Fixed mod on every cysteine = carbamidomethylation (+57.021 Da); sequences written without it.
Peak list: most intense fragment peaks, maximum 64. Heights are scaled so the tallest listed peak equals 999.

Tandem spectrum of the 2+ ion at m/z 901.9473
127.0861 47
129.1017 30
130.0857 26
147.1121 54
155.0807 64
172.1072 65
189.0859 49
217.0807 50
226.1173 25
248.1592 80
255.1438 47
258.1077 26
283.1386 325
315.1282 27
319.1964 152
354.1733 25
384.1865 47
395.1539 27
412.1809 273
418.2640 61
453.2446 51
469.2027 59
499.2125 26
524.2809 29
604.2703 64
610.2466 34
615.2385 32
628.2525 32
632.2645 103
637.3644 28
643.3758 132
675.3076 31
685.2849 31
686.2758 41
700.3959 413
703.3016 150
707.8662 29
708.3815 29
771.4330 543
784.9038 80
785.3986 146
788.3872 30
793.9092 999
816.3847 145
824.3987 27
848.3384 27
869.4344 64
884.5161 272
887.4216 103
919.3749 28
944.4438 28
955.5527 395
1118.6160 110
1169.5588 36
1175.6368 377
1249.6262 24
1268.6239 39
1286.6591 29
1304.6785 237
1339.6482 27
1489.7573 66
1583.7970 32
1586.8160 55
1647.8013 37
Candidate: SEPGQEGYAIAGPQVATK, 99%
PTMs: none; Calculated mass: 1801.8846 Da; Explained intensity: 81%; Order not fixed by the main ion series: S1-E2, G4-Q5, P13-Q14
Explained peaks: 147.1121 -> y1; 248.1592 -> y2; 319.1964 -> y3; 418.2640 -> y4; 643.3758 -> y6; 700.3959 -> y7; 771.4330 -> y8; 884.5161 -> y9; 955.5527 -> y10; 1118.6160 -> y11; 1175.6368 -> y12; 1304.6785 -> y13; 1489.7573 -> y15; 1586.8160 -> y16; 793.9092 -> y16++; 217.0807 -> b2; 499.2125 -> b5; 628.2525 -> b6; 848.3384 -> b8; 919.3749 -> b9; 129.1017 -> y1-H2O; 130.0857 -> y1-NH3; 1286.6591 -> y13-H2O; 707.8662 -> y14-H2O++; 784.9038 -> y16-H2O++; 785.3986 -> y16-NH3++; 610.2466 -> b6-H2O; 189.0859 -> a2; 127.0861 -> int PG-CO; 155.0807 -> int PG; 226.1173 -> int PQ; 258.1077 -> int QE; 283.1386 -> int PGQ; 315.1282 -> int GQE; 354.1733 -> int AGPQ; 412.1809 -> int EPGQ; 469.2027 -> int PGQEG; 632.2645 -> int PGQEGY

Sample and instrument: Sample from Canis lupus lupus. Sample conditions: material: periodontal ligament stem cells. Protease used: trypsin. Instrument of acquisition: Q Exactive.